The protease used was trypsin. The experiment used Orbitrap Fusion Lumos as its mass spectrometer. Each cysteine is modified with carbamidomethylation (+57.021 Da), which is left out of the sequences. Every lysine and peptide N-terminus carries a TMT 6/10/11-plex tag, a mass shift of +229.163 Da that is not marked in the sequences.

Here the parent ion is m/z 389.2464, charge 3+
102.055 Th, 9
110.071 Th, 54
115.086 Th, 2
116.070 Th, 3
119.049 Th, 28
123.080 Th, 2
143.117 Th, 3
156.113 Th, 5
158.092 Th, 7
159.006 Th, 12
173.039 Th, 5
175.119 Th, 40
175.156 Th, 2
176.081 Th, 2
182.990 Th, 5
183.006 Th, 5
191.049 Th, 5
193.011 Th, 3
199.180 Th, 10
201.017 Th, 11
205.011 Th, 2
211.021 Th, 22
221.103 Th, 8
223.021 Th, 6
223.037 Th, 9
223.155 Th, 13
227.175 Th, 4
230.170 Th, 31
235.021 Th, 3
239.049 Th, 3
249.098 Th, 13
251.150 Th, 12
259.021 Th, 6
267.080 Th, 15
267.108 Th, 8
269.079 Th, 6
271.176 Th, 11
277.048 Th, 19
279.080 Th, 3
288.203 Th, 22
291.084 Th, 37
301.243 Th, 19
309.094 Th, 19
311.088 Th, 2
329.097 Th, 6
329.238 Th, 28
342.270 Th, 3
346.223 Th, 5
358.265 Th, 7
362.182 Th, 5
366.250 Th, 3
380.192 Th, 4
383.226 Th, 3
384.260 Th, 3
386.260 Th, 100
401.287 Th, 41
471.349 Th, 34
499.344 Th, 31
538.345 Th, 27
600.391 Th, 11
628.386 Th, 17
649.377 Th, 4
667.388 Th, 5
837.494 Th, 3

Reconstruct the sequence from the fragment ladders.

Charge 3+ and m/z 389.2464 put the neutral mass of the precursor at 1164.717 Da.

The y series is read from the C-terminus and starts from water plus a proton (19.018):
y1 175.119: +156.101 = R
y2 288.203: +113.084 = L/I
y3 401.287: +113.084 = L/I
y4 538.345: +137.058 = H
y5 667.388: +129.043 = E
y7 837.494: +170.106 = maybe A + V, or G + L/I; order not shown
Between the last y ion and the whole peptide (MH+): 328.23 = V with the terminal +229.16

b ions read from the N-terminal end; the starting point is a proton (1.007):
b1 329.238: +328.231 = V with the terminal +229.16
b2 386.260: +57.022 = G
b3 499.344: +113.084 = L/I
b4 628.386: +129.042 = E

The spectrum is assigned to VGIEHLLR, calculated mass 1164.718 Da. Telling L from I takes more than these masses.

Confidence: secure
Ions assigned:
| m/z | ion |
|---|---|
| 102.055 | E immonium |
| 110.071 | H immonium |
| 158.092 | y_1-NH3 |
| 175.119 | y_1 |
| 199.180 | int(LL-CO) |
| 223.155 | int(HL-CO) |
| 227.175 | int(LL) |
| 230.170 | cleaved tag |
| 249.098 | int(EH-H2O) |
| 251.150 | int(HL) |
| 267.108 | int(EH) |
| 271.176 | y_2-NH3 |
| 288.203 | y_2 |
| 301.243 | a_1 |
| 329.238 | b_1 |
| 358.265 | a_2 |
| 362.182 | int(IEH-H2O) |
| 380.192 | int(IEH) |
| 383.226 | b_5(2+) |
| 384.260 | y_3-NH3 |
| 386.260 | b_2 |
| 401.287 | y_3 |
| 471.349 | a_3 |
| 499.344 | b_3 |
| 538.345 | y_4 |
| 600.391 | a_4 |
| 628.386 | b_4 |
| 649.377 | y_5-H2O |
| 667.388 | y_5 |
| 837.494 | y_7 |